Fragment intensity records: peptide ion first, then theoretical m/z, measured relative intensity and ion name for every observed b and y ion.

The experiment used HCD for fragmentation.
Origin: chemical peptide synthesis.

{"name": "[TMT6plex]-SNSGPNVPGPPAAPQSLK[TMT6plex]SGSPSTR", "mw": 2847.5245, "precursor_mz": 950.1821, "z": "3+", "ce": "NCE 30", "x": [737.4148, 786.3943, 885.4628, 905.5046, 982.5417, 1039.5370, 1473.8223], "y": [25, 25, 88, 25, 100, 25, 25], "label": ["y12^2", "b6", "b7", "y16^2", "y18^2", "b9", "y12"]}

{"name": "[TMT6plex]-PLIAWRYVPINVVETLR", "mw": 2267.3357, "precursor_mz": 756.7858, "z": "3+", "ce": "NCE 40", "x": [175.1190, 288.2030, 389.2507, 440.3070, 483.8080, 518.2933, 553.3911, 565.3396, 614.8738, 617.3617, 624.4282, 663.4002, 716.4301, 719.9423, 729.9250, 776.9637, 810.5075, 826.4979, 830.4730, 858.4832, 876.0321, 915.0253, 940.5534, 943.5571, 971.5673, 991.0773, 1040.6099, 1047.6193, 1129.6720, 1139.6783, 1228.7404, 1302.7416], "y": [80, 9, 29, 28, 34, 10, 37, 13, 28, 14, 54, 12, 8, 22, 3, 86, 14, 27, 26, 8, 14, 12, 16, 10, 10, 4, 100, 12, 3, 20, 6, 30], "label": ["y1", "y2", "y3", "b2", "b6^2", "y4", "b3", "b7^2", "b8^2", "y5", "b4", "b9^2", "y6", "b10^2", "y12^2", "b11^2", "b5", "b12^2", "y7", "y14^2", "b13^2", "y15^2", "b14^2", "y8", "y16^2", "b15^2", "y9", "b16^2", "b7", "y10", "b8", "y11"]}

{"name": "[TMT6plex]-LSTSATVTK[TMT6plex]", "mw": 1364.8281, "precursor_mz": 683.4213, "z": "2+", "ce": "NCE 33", "x": [343.2543, 376.2757, 430.2863, 477.3234, 531.3340, 576.3918, 618.3660, 689.4031, 748.4766, 790.4508, 835.5087, 889.5192, 936.5563, 990.5669, 1023.5884], "y": [100, 63, 37, 72, 33, 26, 33, 34, 27, 37, 41, 33, 39, 19, 92], "label": ["b1", "y1", "b2", "y2", "b3", "y3", "b4", "b5", "y5", "b6", "y6", "b7", "y7", "b8", "y8"]}

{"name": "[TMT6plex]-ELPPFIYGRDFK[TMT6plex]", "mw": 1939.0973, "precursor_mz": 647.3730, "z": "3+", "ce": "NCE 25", "x": [359.2128, 376.2757, 472.2969, 523.3442, 638.3711, 651.8740, 709.3875, 734.9111, 791.4532, 813.4708, 926.5549, 1089.6182], "y": [29, 14, 49, 35, 41, 29, 56, 100, 42, 32, 24, 9], "label": ["b1", "y1", "b2", "y2", "y3", "b9^2", "b10^2", "y10^2", "y11^2", "b5", "b6", "b7"]}

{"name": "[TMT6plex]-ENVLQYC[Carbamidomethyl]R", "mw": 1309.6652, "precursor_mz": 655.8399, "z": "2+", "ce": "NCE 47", "x": [175.1190, 335.1496, 359.2128, 370.1814, 473.2557, 498.2129, 572.3242, 626.2715, 685.4082, 739.3556, 813.4668, 838.4240, 952.4669], "y": [43, 10, 38, 4, 100, 7, 69, 4, 23, 4, 7, 2, 3], "label": ["y1", "y2", "b1", "y5^2", "b2", "y3", "b3", "y4", "b4", "y5", "b5", "y6", "y7"]}

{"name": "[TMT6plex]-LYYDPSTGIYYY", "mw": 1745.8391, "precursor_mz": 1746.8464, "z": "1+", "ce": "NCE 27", "x": [343.2543, 506.3176, 669.3809, 784.4079, 881.4606, 963.4458, 968.4927, 1069.5403, 1126.5618, 1239.6459, 1402.7092, 1404.5994, 1565.7726], "y": [4, 6, 8, 100, 2, 10, 6, 8, 11, 29, 20, 1, 18], "label": ["b1", "b2", "b3", "b4", "b5", "y8", "b6", "b7", "b8", "b9", "b10", "y11", "b11"]}

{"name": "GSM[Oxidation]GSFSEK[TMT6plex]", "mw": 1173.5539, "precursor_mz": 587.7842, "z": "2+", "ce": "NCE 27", "x": [292.0962, 349.1176, 376.2757, 436.1497, 505.3183, 515.7574, 583.2181, 592.3503, 670.2501, 739.4188, 826.4508, 883.4723], "y": [14, 10, 40, 19, 39, 36, 9, 100, 6, 74, 25, 53], "label": ["b3", "b4", "y1", "b5", "y2", "y7^2", "b6", "y3", "b7", "y4", "y5", "y6"]}

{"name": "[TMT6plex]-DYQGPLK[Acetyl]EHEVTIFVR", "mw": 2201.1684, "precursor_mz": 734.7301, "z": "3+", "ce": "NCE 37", "x": [175.1190, 345.1971, 421.2558, 500.7823, 508.2605, 534.3398, 537.2951, 635.3875, 636.3190, 650.3564, 670.3458, 693.3405, 734.4559, 755.4248, 783.9355, 790.3933, 863.4985, 903.4774, 1000.5574, 1073.5829, 1129.6000, 1202.6255, 1299.7056], "y": [12, 12, 5, 12, 6, 4, 4, 14, 10, 3, 7, 30, 100, 3, 3, 4, 26, 15, 19, 6, 15, 8, 5], "label": ["y1", "b1", "y3", "y8^2", "b2", "y4", "b7^2", "y5", "b3", "y10^2", "b9^2", "b4", "y6", "y12^2", "y13^2", "b5", "y7", "b6", "y8", "b7", "y9", "b8", "y10"]}

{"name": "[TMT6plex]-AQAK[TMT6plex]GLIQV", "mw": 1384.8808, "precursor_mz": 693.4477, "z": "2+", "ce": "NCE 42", "x": [118.0863, 246.1448, 301.2073, 429.2659, 443.7998, 457.7948, 472.3130, 514.3369, 570.8789, 634.9082, 857.5609, 886.5923, 914.5824, 957.6295, 1027.6664, 1085.6880, 1140.7505], "y": [2, 6, 45, 46, 10, 67, 11, 100, 32, 14, 3, 5, 7, 6, 5, 3, 1], "label": ["y1", "y2", "b1", "b2", "y6^2", "b5^2", "y4", "b6^2", "b7^2", "b8^2", "b4", "y6", "b5", "y7", "b6", "y8", "b7"]}

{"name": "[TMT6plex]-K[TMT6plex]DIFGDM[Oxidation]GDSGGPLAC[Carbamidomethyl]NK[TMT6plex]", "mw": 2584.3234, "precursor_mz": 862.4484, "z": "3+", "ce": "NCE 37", "x": [294.2177, 325.6783, 351.7312, 361.1968, 376.2757, 408.2732, 466.2653, 481.8074, 490.3187, 494.7760, 510.3181, 567.8316, 587.4281, 641.3493, 650.3493, 669.8600, 702.4550, 721.3864, 727.3735, 770.8895, 799.4003, 815.5391, 827.9110, 834.4705, 876.4374, 931.5233, 932.9794, 962.6075, 988.5447, 1019.6290, 1045.5662, 1132.5983, 1134.6559, 1247.6251, 1304.6466], "y": [3, 4, 96, 1, 34, 17, 21, 16, 43, 3, 9, 100, 8, 4, 79, 3, 26, 75, 17, 4, 5, 9, 19, 15, 2, 23, 3, 7, 10, 3, 11, 15, 13, 3, 3], "label": ["b1^2", "y3^2", "b2^2", "y4^2", "y1", "b3^2", "y6^2", "b4^2", "y2", "y7^2", "b5^2", "b6^2", "b1", "b7^2", "y3", "b8^2", "b2", "y4", "b9^2", "b10^2", "b11^2", "b3", "b12^2", "y5", "b13^2", "y6", "b14^2", "b4", "y7", "b5", "y8", "y9", "b6", "y10", "y11"]}